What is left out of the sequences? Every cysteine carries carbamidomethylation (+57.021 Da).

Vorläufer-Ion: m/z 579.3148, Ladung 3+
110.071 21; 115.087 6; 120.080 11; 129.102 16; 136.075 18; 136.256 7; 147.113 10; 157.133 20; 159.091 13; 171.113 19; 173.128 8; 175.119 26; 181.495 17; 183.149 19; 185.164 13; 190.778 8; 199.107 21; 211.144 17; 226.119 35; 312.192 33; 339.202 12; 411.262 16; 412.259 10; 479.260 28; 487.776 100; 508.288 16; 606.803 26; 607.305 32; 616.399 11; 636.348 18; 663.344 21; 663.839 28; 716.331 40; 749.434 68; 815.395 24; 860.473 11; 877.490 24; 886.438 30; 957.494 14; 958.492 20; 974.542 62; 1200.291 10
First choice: TPLVLGPTAAVHPCFR
Conf.: high, 99%
Lower-ranked matches: nothing close
PTMs: only the fixed ones | Mass error: -0.8 ppm | Explained intensity: 33% | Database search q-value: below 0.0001 | Species: Toxoplasma gondii | Observed mass: 1734.923 Da
Assignments: 110.071 [H immonium] | 120.080 [F immonium] | 171.113 [a2] | 175.119 [y1] | 199.107 [b2] | 312.192 [b3] | 411.262 [b4] | 606.803 [y11++] | 607.305 [y11++ isotope] | 663.344 [y12++] | 716.331 [y5] | 815.395 [y6] | 886.438 [y7]

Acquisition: Organism: Toxoplasma gondii ME49. Sample details: strain: ME49; extract: in-gel tryptic digest. Protein digestion was performed with trypsin. The instrument in this experiment was Orbitrap Eclipse.